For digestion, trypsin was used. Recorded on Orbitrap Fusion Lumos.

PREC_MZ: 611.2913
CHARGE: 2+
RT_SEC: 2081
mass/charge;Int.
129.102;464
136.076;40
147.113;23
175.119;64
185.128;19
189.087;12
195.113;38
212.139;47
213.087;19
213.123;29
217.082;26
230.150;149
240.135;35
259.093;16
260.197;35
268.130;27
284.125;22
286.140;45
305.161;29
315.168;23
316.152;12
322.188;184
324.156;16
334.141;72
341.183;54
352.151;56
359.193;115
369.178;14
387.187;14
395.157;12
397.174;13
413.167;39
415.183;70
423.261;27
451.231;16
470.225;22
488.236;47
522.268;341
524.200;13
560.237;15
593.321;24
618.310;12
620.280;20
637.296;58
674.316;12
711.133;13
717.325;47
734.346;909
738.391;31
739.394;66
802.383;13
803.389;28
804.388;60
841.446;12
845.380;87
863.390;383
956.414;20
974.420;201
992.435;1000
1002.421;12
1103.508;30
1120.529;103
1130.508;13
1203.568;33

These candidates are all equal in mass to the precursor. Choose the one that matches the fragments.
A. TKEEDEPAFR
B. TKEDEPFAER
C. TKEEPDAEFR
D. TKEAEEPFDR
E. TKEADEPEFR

Pick C, TKEEPDAEFR. The b and y ion matches total 10 for A, 7 for B, 12 for C, 6 for D and 8 for E.

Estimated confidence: 0.99
Fragment ions: y1 +R at 175.12, y2 +F at 322.19, y3 +E at 451.23, y4 +A at 522.27, y5 +D at 637.30, y6 +P at 734.35, y7 +E at 863.39, y8 +E at 992.44, y9 +K at 1120.53, b2 +TK at 230.15, b3 +E at 359.19, b4 +E at 488.24, y2-NH3 at 305.16, y6-NH3 at 717.33, y7-H2O at 845.38, y8-H2O at 974.42, y9-NH3 at 1103.51, b2-H2O at 212.14, b2-NH3 at 213.12, b3-H2O at 341.18, b4-H2O at 470.23, int. PD at 213.09, int. EE at 259.09, int. PDA at 284.13, int. KEE-H2O at 369.18, int. KEE at 387.19, int. EPDA at 413.17, int. PDAEF at 560.24